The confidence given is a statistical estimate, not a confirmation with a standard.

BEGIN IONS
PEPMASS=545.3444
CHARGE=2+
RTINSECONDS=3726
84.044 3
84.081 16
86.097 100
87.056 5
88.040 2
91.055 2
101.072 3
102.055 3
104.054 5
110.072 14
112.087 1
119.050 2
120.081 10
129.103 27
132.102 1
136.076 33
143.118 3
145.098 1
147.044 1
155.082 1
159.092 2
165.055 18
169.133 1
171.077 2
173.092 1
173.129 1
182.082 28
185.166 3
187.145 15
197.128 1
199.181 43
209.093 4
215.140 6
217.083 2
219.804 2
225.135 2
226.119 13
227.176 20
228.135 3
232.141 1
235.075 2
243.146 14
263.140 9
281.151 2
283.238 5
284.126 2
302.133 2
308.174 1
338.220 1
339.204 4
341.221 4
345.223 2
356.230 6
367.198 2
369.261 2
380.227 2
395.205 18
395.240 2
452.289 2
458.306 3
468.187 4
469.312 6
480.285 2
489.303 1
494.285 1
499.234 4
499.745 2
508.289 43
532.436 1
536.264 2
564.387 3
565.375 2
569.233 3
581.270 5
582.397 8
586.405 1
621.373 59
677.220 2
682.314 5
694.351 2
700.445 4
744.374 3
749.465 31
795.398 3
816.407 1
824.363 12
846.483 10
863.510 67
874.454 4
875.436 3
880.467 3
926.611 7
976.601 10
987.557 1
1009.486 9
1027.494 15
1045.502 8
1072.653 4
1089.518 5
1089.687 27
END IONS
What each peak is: [(182.08, "y1"), (395.21, "y3"), (508.29, "y4"), (621.37, "y5"), (749.47, "y6"), (863.51, "y7"), (976.60, "y8"), (227.18, "b2"), (341.22, "b3"), (469.31, "b4"), (582.40, "b5"), (846.48, "y7-17"), (480.29, "y8-17^2"), (452.29, "b4-17"), (564.39, "b5-18"), (565.38, "b5-17"), (199.18, "a2"), (1089.69, "precursor"), (228.14, "internal-LN"), (243.15, "internal-NK"), (356.23, "internal-LNK"), (84.08, "K-17 immonium"), (86.10, "L/I immonium"), (87.06, "N immonium"), (112.09, "R-17 immonium"), (136.08, "Y immonium")]
Interpretation: LLNKLIGRY
Certainty: 0.99
Chemical formula: C51H88N14O12
Theoretical neutral mass: 1088.6706 Da
Mass error: +3.3 ppm
Intensity explained: 64%
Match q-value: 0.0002
From protein: Dual specificity protein kinase TTK (TTK, P33981)
Residues: 83-91

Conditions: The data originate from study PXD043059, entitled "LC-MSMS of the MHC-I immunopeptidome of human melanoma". The biological source of the sample is Homo sapiens. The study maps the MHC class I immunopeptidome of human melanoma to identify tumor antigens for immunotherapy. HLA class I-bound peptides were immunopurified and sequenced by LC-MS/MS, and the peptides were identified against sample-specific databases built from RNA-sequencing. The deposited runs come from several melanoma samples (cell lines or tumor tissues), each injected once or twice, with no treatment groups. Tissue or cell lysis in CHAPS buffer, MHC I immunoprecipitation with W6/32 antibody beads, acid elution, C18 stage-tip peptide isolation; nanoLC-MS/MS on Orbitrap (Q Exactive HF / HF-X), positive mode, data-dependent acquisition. Recorded for this sample: extract: MHC class I immunoprecipitated peptides. The workflow contained no protease digestion step.